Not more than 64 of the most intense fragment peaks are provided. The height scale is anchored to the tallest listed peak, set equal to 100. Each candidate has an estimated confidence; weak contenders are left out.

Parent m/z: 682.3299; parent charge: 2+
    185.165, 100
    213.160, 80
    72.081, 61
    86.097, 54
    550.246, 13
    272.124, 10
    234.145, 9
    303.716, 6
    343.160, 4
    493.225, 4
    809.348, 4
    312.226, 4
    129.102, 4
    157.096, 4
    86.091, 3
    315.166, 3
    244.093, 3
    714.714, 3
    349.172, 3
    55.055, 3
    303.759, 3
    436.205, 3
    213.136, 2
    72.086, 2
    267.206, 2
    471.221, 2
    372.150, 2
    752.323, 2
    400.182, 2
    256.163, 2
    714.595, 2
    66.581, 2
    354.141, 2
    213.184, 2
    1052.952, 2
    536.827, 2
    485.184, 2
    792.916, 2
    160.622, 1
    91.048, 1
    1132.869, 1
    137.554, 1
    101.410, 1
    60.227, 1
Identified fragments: Imm-V = 72.081 | Imm-L/I = 86.097 | y1-H2O+ = 129.102 | int VG = 157.096 | a2+ = 185.165 | b2+ = 213.160 | y2+ = 234.145 | int GDA = 244.093 | int VGD = 272.124 | b3+ = 312.226 | int VGDA = 343.160 | y3+ = 349.172 | y4+ = 436.205 | y5+ = 493.225 | y6+ = 550.246 | y8+ = 752.323 | y9+ = 809.348
Putative peptide: VIVGDAGAMGGSDSK
Posterior probability: 99%
Chemical formula: C55H94N16O22S
Theoretical neutral mass: 1362.6449 Da
Mass error: +0.2 ppm
Explained intensity: 87%
Cleavages seen: 9 of 14
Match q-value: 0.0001
Organism: Fructobacillus tropaeoli
Neutral mass: 1362.645 Da
Order taken from the database: V1-I2, G4-A6, A8-M9, S14-K15

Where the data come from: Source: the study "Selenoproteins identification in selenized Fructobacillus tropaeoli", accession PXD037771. The sample under study is from Fructobacillus tropaeoli. Conditions of this sample: strain: CRL 2034; material: cell-free extract; medium: MRSf; time: 24 h growth; extract: size-exclusion chromatography selenium peak fraction, trypsin digest. Enzyme used for proteolysis: trypsin. Precursors were fragmented using HCD; instrument: Q Exactive HF.